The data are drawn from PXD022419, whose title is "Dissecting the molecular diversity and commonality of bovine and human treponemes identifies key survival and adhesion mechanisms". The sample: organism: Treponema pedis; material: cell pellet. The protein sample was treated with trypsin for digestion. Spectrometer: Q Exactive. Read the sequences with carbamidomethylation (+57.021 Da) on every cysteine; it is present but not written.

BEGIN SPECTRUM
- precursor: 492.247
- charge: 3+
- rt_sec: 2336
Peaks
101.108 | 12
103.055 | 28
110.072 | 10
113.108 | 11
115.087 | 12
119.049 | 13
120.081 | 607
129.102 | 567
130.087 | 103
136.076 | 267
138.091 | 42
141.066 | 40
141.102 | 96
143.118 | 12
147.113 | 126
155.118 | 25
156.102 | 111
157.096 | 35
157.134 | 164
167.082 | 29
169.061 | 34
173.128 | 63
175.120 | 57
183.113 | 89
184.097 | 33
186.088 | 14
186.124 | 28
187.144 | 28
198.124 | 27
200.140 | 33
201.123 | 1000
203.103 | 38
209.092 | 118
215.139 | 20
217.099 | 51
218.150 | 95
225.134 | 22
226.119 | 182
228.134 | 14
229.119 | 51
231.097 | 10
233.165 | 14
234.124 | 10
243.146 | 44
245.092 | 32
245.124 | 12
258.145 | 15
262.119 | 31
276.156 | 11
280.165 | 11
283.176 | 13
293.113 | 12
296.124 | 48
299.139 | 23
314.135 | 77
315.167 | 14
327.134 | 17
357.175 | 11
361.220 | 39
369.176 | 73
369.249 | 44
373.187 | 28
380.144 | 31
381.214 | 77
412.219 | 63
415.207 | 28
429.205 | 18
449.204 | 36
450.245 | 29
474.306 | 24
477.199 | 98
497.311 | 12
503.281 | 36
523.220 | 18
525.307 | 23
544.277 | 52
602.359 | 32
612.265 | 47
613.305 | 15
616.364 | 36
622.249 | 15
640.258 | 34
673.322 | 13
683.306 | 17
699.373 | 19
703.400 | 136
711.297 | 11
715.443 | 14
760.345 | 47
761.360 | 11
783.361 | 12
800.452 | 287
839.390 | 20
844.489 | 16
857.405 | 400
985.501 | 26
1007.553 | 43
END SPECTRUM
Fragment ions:
mz,ion
147.113,y1
218.150,y2
381.214,y3
544.277,y4
673.322,y5
760.345,y6
857.405,y7
429.205,y7²⁺
985.501,y8
229.119,b2
129.102,y1-H2O
130.087,y1-NH3
200.140,y2-H2O
839.390,y7-H2O
201.123,a2
234.124,FN-CO internal
243.146,NK internal
262.119,FN internal
293.113,EY internal
296.124,PSE-H2O internal
299.139,YY-CO internal
314.135,PSE internal
327.134,YY internal
380.144,SEY internal
477.199,PSEY internal
640.258,PSEYY internal
711.297,PSEYYA internal
101.108,imm(K)
120.081,imm(F)
136.076,imm(Y)
Suggested sequence: DLFNKPSEYYAK (prob. 0.99)
PTMs: none
Theoretical neutral mass: 1473.7140 Da
Source protein: TldD/PmbA (TPE_2187, S6A4Q5)
Location: 196-207
Neutral mass: 1473.719 Da
Order not shown by the fragments: D1-L2, F3-N4